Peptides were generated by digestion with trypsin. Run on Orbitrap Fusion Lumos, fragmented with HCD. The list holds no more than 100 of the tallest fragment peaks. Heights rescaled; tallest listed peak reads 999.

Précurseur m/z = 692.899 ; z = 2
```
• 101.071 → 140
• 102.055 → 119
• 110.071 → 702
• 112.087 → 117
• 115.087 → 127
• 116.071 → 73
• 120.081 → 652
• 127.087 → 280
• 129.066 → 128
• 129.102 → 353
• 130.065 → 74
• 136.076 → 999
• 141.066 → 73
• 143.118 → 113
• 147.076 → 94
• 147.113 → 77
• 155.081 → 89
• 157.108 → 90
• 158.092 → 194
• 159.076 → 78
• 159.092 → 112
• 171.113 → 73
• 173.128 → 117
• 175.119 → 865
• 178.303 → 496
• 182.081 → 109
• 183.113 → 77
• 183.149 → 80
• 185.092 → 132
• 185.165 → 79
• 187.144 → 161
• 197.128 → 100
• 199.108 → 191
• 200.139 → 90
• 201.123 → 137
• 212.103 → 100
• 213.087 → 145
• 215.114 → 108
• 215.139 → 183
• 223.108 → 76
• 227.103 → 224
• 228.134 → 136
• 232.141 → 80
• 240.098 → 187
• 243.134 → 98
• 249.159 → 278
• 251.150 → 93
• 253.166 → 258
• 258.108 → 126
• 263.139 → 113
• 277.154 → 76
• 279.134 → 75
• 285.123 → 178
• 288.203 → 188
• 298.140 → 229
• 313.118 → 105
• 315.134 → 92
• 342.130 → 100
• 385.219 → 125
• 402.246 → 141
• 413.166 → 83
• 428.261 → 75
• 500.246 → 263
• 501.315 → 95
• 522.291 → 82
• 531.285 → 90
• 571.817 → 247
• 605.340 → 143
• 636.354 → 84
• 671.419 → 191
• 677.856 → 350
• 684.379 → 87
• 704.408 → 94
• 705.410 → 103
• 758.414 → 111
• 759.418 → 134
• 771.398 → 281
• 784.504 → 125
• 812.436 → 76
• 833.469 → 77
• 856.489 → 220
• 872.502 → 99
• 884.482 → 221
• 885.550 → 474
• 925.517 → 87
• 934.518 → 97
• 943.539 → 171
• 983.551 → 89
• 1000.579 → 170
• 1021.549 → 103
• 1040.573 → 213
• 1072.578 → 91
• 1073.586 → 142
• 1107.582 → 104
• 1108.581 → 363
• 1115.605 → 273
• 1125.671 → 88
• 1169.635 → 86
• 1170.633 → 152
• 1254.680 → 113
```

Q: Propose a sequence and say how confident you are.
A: IRDDTLGIVGLGR, probability 0.99

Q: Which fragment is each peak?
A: 175.119 -> y1; 885.550 -> y9; 771.398 -> b7; 1115.605 -> y11; 500.246 -> b4; 253.166 -> b2-NH3; 884.482 -> b8; 856.489 -> a8; 1040.573 -> b10; 158.092 -> y1-NH3; 671.419 -> y7; 1000.579 -> y10; 402.246 -> y4; 228.134 -> int GLG; 385.219 -> b3; 784.504 -> y8; 112.087 -> Imm-R-NH3; 1254.680 -> y12-NH3; 215.114 -> y2-NH3; 501.315 -> y5; 157.108 -> y1-H2O; 983.551 -> b9; 684.379 -> precursor-NH3^2; 636.354 -> y12^2; 232.141 -> y2

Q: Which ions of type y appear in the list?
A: y1, y2, y4, y5, y7, y8, y9, y10, y11 and y12.

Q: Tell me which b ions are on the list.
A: b3, b4, b7, b8, b9 and b10.

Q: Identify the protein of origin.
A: C-terminal-binding protein (O3P69_018783, A0AAW0SSD1), residues 214 to 226.